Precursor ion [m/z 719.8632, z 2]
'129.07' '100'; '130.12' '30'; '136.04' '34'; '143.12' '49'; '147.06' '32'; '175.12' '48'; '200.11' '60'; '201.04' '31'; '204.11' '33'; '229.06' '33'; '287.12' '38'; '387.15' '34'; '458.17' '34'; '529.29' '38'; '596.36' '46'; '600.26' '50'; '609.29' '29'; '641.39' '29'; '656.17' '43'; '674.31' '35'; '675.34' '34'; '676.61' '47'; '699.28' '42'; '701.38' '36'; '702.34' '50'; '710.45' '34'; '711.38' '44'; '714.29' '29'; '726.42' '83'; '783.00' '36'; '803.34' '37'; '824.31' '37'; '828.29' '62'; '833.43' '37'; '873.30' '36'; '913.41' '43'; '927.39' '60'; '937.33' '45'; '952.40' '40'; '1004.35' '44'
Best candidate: AQTSVQDIAYNTK (0.90)
Mods: none | Theoretical neutral mass: 1437.7100 Da | Precursor mass error: +1.3 ppm | Matched intensity: 21% | Backbone bonds with an ion: 5 of 12 | Species: Exaiptasia diaphana | Order not shown by the fragments: A1-Q2, T3-V5, D7-I8, A9-T12
Identified fragments:
'129.07' '100' = y1-H2O; '130.12' '30' = ?; '136.04' '34' = immonium Y; '143.12' '49' = ?; '147.06' '32' = y1; '175.12' '48' = ?; '200.11' '60' = b2; '201.04' '31' = ?; '204.11' '33' = ?; '229.06' '33' = ?; '287.12' '38' = ?; '387.15' '34' = ?; '458.17' '34' = ?; '529.29' '38' = ?; '596.36' '46' = y5; '600.26' '50' = ?; '609.29' '29' = ?; '641.39' '29' = ?; '656.17' '43' = ?; '674.31' '35' = ?; '675.34' '34' = ?; '676.61' '47' = ?; '699.28' '42' = ?; '701.38' '36' = ?; '702.34' '50' = ?; '710.45' '34' = ?; '711.38' '44' = ?; '714.29' '29' = ?; '726.42' '83' = ?; '783.00' '36' = ?; '803.34' '37' = ?; '824.31' '37' = y7; '828.29' '62' = ?; '833.43' '37' = ?; '873.30' '36' = ?; '913.41' '43' = ?; '927.39' '60' = ?; '937.33' '45' = ?; '952.40' '40' = y8; '1004.35' '44' = ?

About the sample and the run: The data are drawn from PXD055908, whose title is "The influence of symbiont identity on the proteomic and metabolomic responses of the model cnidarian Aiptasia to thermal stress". Organism: Exaiptasia diaphana. The sample: material: host tissue fraction (symbionts removed). The enzyme used for digestion was trypsin. MS2 spectra: HCD, acquired on Orbitrap Fusion Lumos. The fragment scans are low resolution (about ±0.5 m/z).